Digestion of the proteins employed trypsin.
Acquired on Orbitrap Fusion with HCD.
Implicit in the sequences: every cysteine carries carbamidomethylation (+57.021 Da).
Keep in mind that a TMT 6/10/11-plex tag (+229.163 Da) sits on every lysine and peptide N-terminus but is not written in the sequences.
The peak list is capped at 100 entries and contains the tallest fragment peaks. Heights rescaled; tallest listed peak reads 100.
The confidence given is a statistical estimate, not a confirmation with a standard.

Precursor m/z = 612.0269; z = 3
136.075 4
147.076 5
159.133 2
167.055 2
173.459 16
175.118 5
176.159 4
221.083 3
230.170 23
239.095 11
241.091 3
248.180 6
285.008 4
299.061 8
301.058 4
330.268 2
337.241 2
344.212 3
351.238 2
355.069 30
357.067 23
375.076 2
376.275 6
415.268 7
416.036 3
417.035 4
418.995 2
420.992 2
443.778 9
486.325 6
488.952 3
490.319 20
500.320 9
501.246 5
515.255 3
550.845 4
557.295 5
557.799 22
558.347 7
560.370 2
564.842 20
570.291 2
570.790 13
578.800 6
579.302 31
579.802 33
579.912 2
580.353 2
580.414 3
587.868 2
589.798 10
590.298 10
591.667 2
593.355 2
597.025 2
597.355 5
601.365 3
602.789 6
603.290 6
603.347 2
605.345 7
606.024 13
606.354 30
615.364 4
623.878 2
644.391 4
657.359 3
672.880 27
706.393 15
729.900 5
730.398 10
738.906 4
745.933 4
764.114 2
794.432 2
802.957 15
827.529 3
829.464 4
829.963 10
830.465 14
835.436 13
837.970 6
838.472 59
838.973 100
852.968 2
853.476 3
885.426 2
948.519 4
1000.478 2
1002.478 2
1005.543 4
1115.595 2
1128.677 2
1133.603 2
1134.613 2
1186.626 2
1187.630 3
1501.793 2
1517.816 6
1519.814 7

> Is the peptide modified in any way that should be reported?
No.

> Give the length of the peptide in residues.
The peptide is 10 residues long.

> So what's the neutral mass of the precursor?
In daltons, 1833.059, from (m/z − 1.00728) × 3.

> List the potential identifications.
1. NKQGLETDNK, very high, 99%

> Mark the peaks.
m/z 376.275: y1
m/z 490.319: y2
m/z 605.345: y3
m/z 706.393: y4
m/z 835.436: y5
m/z 948.519: y6
m/z 1005.543: y7
m/z 1133.603: y8
m/z 745.933: y9++
m/z 344.212: b1
m/z 351.238: b2++
m/z 415.268: b3++
m/z 443.778: b4++
m/z 500.320: b5++
m/z 1128.677: b6
m/z 564.842: b6++
m/z 615.364: b7++
m/z 672.880: b8++
m/z 729.900: b9++
m/z 1115.595: y8-H2O
m/z 606.024: parent-H2O+++
m/z 606.354: parent-NH3+++
m/z 230.170: tag ion
m/z 1134.613: y8 isotope

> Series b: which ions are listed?
b1, b2, b3, b4, b5, b6, b7, b8 and b9.